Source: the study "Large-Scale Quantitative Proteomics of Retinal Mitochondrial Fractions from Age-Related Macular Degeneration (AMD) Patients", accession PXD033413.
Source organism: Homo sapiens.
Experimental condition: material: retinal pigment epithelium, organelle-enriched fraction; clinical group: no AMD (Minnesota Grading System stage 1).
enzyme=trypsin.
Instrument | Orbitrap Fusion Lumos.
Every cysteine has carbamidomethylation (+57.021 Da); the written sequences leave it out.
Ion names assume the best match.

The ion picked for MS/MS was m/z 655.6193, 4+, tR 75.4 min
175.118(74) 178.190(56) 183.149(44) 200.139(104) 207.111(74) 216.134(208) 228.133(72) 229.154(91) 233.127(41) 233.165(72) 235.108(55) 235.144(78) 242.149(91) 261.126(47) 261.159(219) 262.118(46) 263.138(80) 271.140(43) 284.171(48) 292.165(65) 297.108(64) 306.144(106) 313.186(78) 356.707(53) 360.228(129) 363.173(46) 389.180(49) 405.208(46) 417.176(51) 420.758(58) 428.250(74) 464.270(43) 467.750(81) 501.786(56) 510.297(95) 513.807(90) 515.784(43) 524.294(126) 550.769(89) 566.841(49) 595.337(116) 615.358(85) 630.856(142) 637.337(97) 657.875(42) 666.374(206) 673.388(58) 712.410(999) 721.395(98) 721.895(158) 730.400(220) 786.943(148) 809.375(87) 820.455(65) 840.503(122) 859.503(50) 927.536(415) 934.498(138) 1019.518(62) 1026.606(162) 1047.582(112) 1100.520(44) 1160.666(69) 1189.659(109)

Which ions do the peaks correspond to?
175.12 [y(1) +R], 615.36 [y(6)], 712.41 [y(7) +P], 356.71 [y(7)++], 840.50 [y(8) +K], 420.76 [y(8)++], 927.54 [y(9) +S], 464.27 [y(9)++], 1026.61 [y(10) +V], 513.81 [y(10)++], 1189.66 [y(11) +Y], 595.34 [y(11)++], 630.86 [y(12)++ +A], 666.37 [y(13)++ +A], 730.40 [y(14)++ +Q], 786.94 [y(15)++ +L], 673.39 [b(6)], 820.46 [b(7) +F], 934.50 [b(8) +N], 467.75 [b(8)++], 1047.58 [b(9) +I], 524.29 [b(9)++], 1160.67 [b(10) +L], 721.40 [y(14)-H2O++], 721.90 [y(14)-NH3++], 428.25 [b(4)-NH3], 515.78 [b(9)-NH3++], 200.14 [int NI-CO], 207.11 [int AY-CO], 216.13 [int SK], 228.13 [int NI], 235.11 [int AY], 235.14 [int YV-CO], 242.15 [int LQ], 262.12 [int FN], 263.14 [int YV], 271.14 [int QAA], 306.14 [int AAY], 313.19 [int LQA]

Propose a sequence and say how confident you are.
STKKEVFNILQAAYVSKPGAQLAR
Match confidence: 0.99

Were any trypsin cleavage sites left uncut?
2, on the C-terminal side of K3 and K4.

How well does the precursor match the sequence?
The error is -2.4 ppm, given a calculated m/z of 655.6209.

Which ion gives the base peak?
m/z 712.410 is labelled y(7), which refers to the last 7 residues (PGAQLAR), charge 1+.

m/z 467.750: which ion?
For m/z 467.750, the assignment is b(8)++: the first 8 residues (STKKEVFN), charge 2+.